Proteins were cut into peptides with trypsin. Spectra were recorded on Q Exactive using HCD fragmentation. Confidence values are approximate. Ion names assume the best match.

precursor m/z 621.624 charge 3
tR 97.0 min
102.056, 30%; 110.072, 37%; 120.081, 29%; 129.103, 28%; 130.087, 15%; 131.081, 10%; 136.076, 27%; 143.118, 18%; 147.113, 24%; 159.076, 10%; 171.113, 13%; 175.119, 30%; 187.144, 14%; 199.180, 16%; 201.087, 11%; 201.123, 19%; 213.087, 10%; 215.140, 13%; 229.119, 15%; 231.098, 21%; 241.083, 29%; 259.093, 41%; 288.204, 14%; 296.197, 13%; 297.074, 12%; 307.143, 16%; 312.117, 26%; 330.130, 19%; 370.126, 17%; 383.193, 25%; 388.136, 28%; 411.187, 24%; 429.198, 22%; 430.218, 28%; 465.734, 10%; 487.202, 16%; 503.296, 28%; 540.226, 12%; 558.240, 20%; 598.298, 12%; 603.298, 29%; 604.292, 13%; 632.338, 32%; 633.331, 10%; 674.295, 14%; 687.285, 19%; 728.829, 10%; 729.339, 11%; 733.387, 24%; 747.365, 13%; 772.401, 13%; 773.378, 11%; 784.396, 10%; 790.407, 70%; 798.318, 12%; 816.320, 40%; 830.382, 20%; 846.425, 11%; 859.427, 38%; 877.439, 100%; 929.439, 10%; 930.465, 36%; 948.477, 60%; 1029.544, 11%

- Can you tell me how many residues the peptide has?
  17 amino acid residues.

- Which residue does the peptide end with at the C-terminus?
  Arginine, R.

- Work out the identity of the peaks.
  y1 +R 175.119
y2 +L 288.204
y4 +NT 503.296
y5 +E 632.338
y6 +T 733.387
y7 +G 790.407
y8 +S 877.439
y9 +A 948.477
b2 +EE 259.093
b3 +A 330.130
b4 +V 429.198
b5 +E 558.240
b6 +E 687.285
b7 +E 816.320
y7-H2O 772.401
y7-NH3 773.378
y8-H2O 859.427
y8-H2O^2 430.218
y9-H2O 930.465
y9-H2O^2 465.734
b2-H2O 241.083
b3-H2O 312.117
b4-H2O 411.187
b5-H2O 540.226
b7-H2O 798.318
a1 102.056
a2 231.098
AS-CO internal 131.081
AV-CO internal 143.118
AS internal 159.076
AV internal 171.113
TL-CO internal 187.144
EA internal 201.087
VE-CO internal 201.123
TL internal 215.140
VE internal 229.119
EEE-H2O internal 370.126
EEE internal 388.136
VEEE internal 487.202

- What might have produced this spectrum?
  EEAVEEEVASGTENTLR [0.99]

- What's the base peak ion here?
  m/z 877.439, ion y8, the last 8 residues (SGTENTLR), charge 1+.